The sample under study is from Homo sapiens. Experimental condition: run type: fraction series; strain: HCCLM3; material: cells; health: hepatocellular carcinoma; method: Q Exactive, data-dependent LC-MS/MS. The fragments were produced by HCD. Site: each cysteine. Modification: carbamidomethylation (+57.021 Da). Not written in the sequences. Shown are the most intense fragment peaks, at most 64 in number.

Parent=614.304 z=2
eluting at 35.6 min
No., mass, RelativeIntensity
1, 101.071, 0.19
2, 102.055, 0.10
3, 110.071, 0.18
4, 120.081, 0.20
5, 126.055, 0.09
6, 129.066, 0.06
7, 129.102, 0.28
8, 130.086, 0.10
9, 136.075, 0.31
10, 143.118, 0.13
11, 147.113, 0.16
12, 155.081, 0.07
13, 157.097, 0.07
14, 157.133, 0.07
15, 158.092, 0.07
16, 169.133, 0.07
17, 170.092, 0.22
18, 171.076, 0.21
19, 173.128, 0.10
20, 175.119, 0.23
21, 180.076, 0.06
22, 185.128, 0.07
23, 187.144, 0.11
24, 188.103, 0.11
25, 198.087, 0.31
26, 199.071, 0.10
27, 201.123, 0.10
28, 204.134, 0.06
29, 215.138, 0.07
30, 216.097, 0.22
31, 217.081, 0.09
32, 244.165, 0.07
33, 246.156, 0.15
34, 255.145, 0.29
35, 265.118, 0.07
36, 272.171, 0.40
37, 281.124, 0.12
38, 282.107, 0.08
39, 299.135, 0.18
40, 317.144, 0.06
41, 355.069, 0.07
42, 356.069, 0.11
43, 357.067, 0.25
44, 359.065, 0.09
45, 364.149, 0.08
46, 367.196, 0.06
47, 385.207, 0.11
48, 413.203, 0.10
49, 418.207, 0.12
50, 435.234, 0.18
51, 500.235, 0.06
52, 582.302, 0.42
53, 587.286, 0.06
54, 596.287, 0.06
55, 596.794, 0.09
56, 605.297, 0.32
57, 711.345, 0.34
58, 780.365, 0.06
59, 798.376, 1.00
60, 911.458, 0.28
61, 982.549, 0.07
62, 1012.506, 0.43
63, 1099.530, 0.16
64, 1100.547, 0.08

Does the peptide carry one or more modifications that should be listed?
No.

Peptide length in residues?
10 amino acid residues.

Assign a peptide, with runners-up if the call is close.
QSTLSEFYPR
Posterior probability: 99%

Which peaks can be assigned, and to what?
175.119 is y1; 272.171 is y2; 435.234 is y3; 582.302 is y4; 711.345 is y5; 798.376 is y6; 911.458 is y7; 1012.506 is y8; 1099.530 is y9; 216.097 is b2; 317.144 is b3; 158.092 is y1-NH3; 255.145 is y2-NH3; 418.207 is y3-NH3; 780.365 is y6-H2O; 198.087 is b2-H2O; 199.071 is b2-NH3; 299.135 is b3-H2O; 413.203 is b4-NH3; 500.235 is b5-NH3; 101.071 is a1; 188.103 is a2; 605.297 is prec-H2O^2+; 173.128 is int. LS-CO; 187.144 is int. TL-CO; 201.123 is int. LS; 215.138 is int. TL; 217.081 is int. SE; 364.149 is int. SEF; 102.055 is E immonium; 120.081 is F immonium; 136.075 is Y immonium

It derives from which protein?
V-type proton ATPase subunit B, brain isoform (ATP6V1B2, P21281), residues 497 to 506.

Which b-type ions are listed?
b2 and b3.